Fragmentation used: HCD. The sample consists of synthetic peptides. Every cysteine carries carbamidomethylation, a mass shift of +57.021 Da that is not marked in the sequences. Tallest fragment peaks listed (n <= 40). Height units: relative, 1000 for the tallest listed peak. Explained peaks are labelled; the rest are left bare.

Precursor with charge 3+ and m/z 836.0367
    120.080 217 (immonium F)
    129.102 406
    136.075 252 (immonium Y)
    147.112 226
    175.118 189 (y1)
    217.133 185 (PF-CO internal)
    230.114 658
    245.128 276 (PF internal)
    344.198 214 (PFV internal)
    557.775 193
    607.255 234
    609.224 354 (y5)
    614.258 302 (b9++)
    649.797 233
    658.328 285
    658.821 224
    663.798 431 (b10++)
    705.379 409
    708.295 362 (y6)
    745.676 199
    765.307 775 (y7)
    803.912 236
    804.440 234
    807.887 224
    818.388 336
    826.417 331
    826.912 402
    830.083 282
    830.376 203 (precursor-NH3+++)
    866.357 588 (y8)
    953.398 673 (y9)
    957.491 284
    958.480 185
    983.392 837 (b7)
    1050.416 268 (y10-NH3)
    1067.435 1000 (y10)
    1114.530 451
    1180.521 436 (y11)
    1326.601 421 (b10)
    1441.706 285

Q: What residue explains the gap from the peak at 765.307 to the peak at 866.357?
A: Subtraction gives 101.050, which matches the residue mass of threonine (T) (101.048).

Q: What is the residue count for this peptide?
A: Number of residues: 21.

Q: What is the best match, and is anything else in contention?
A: CCEEKYIPFVLNSTGVCCGGR [99%]

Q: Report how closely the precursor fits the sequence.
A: Using the theoretical m/z of 836.0376, one obtains an error of -1.1 ppm.